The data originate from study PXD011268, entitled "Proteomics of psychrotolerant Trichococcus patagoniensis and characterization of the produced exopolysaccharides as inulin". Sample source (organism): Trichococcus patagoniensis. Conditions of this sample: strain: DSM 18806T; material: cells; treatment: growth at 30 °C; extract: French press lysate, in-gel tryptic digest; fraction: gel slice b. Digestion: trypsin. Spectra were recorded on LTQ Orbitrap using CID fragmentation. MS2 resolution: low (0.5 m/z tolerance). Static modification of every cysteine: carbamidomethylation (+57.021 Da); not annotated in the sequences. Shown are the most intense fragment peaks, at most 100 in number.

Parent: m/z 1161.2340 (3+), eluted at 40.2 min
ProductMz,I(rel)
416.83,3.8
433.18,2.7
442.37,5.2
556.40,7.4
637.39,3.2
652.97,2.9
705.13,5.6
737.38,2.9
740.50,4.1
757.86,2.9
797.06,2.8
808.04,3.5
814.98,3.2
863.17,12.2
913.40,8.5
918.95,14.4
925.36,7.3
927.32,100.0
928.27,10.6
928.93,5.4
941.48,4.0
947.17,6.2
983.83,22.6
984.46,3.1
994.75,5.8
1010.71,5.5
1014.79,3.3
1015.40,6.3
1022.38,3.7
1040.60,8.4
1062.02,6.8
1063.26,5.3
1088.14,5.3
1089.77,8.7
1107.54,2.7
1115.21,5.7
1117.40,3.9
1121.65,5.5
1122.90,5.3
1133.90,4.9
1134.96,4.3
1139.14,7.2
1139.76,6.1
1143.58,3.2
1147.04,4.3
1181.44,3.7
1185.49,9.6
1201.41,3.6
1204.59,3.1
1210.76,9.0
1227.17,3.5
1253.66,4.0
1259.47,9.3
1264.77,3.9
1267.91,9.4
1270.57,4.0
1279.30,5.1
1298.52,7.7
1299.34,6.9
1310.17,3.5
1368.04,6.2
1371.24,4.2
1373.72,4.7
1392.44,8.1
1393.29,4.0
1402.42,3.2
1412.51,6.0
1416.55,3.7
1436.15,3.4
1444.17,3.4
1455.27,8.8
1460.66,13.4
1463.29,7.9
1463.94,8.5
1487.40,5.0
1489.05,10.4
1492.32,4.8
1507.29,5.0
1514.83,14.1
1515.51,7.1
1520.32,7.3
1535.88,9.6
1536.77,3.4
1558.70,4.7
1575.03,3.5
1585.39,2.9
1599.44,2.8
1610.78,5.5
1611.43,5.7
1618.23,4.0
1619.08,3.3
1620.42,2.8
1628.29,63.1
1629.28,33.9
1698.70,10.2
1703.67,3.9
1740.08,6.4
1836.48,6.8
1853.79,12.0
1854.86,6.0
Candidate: VFDGM(ox)GNPIDGGPEIIPEM(ox)NLDVNGQAINPVAR
Reliability: 0.90
Modifications: oxidation on M5 and oxidation on M19
Formula: C149H237N41O51S2
Mass error: +4.3 ppm
Matched intensity: 28%
Cleavages seen: 11 of 32
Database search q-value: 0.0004
Protein: V-type ATP synthase beta chain (atpB, A0A2T5IRH0)
Location: 89-121
Species: Trichococcus patagoniensis
Assignments: y17(2+) = 927.32 | y18(2+) = 983.83 | b17(2+) = 863.17 | y17 = 1853.79 | y24(2+) = 1267.91 | y24-H2O(2+) or y24-NH3(2+) = 1259.47 | y23(2+) = 1210.76 | b28(2+) = 1463.94 | y19(2+) = 1040.60 | y9 = 925.36 | b15 = 1515.51 | y31(2+) = 1618.23 | y12 = 1253.66 | b14 = 1402.42 | b7 = 737.38